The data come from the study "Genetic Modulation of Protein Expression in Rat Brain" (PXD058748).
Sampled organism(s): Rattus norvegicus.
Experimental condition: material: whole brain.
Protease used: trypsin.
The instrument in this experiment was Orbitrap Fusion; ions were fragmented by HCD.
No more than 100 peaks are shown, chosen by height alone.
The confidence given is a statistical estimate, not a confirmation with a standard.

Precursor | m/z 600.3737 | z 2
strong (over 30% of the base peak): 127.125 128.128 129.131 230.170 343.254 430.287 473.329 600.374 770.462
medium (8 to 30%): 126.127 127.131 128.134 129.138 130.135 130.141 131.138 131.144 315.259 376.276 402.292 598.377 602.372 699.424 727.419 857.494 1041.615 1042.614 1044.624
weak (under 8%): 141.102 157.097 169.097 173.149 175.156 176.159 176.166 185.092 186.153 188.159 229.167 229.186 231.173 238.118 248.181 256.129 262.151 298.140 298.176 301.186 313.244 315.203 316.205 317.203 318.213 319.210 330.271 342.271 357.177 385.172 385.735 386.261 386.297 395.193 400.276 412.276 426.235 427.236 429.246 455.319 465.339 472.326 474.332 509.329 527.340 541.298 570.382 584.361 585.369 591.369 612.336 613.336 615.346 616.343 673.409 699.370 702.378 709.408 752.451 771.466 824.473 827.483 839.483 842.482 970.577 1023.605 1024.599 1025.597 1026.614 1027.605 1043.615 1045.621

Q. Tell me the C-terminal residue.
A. K = lysine.

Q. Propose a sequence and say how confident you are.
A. (+229.16)-LSPAEPK(+229.16)
Posterior probability: 99%
Could also be: -

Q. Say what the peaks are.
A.
- reporter, 126.127
- reporter, 127.125
- reporter, 127.131
- reporter, 128.128
- reporter, 128.134
- reporter, 129.131
- reporter, 129.138
- reporter, 130.135
- reporter, 130.141
- reporter, 131.138
- reporter, 131.144
- internal PA-CO, 141.102
- internal SP-CO, 157.097
- internal PA, 169.097
- internal SP, 185.092
- intact tag, 230.170
- intact tag isotope, 231.173
- internal SPA-H2O, 238.118
- internal SPA, 256.129
- internal PAE, 298.140
- a1+, 315.259
- b1+, 343.254
- y1+, 376.276
- internal SPAE, 385.172
- y5++, 385.735
- internal PAEP, 395.193
- a2+, 402.292
- b2-H2O+, 412.276
- b2+, 430.287
- y2-H2O+, 455.319
- y2+, 473.329
- y2+ isotope, 474.332
- b3-H2O+, 509.329
- b3+, 527.340
- a4+, 570.382
- y3-H2O+, 584.361
- y3-H2O+ isotope, 585.369
- precursor-H2O++, 591.369
- b4+, 598.377
- precursor++, 600.374
- y3+, 602.372
- y4+, 673.409
- a5+, 699.424
- b5-H2O+, 709.408
- b5+, 727.419
- y5-H2O+, 752.451
- y5+, 770.462
- y5+ isotope, 771.466
- b6+, 824.473
- y6-H2O+, 839.483
- y6+, 857.494

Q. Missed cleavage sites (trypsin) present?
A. Missed cleavages: none.

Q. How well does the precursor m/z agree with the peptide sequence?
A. m/z calculated: 600.3736. Resulting error: +0.1 ppm.

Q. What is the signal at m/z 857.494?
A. The annotation at m/z 857.494 is y6+, which stands for the last 6 residues (SPAEPK), charge 1+.